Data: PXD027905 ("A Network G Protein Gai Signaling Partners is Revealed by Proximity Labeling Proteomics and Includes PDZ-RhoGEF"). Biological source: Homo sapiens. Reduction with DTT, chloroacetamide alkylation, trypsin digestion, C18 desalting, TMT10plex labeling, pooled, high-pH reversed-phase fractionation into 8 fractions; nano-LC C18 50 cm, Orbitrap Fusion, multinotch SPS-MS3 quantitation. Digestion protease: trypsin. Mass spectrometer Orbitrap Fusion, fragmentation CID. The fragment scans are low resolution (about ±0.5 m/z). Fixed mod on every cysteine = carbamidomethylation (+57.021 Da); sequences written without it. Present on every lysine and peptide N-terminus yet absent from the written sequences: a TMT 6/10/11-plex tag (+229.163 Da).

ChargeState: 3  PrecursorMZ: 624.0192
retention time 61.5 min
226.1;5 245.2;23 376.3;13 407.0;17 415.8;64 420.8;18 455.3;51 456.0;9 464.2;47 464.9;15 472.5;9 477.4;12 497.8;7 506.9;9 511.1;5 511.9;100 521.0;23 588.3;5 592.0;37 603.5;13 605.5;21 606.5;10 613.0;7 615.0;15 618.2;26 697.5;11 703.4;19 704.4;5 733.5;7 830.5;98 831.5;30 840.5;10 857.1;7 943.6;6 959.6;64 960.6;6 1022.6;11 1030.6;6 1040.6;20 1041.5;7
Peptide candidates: {"TETAAHSLPQQTK": 0.99}
Mods: only the fixed ones
Elemental formula: C75[13C]8H138N20[15N]2O26
Monoisotopic mass: 1869.0362 Da
Protein match: Centrosomal protein of 55 kDa (CEP55, Q53EZ4)
Taxon: Homo sapiens
Order not shown by the fragments: T1-A5
Fragment annotation: 511.9: b8-H2O²⁺; 830.5: y5; 415.8: y5²⁺; 455.3: b7-H2O²⁺; 464.2: b7²⁺; 831.5: y5 iso1; 618.2: parent-H2O³⁺; 521.0: b8²⁺; 605.5: y3; 1040.6: b8; 703.4: b5; 420.8: b6²⁺; 376.3: y1; 477.4: y2; 1022.6: b8-H2O; 697.5: b11²⁺; 840.5: b6; 606.5: y3 iso1; 506.9: y7-H2O²⁺; 472.5: y6²⁺; 733.5: y4; 1041.5: b8 iso1; 1030.6: y7; 943.6: y6; 588.3: y3-NH3; 704.4: b5 iso1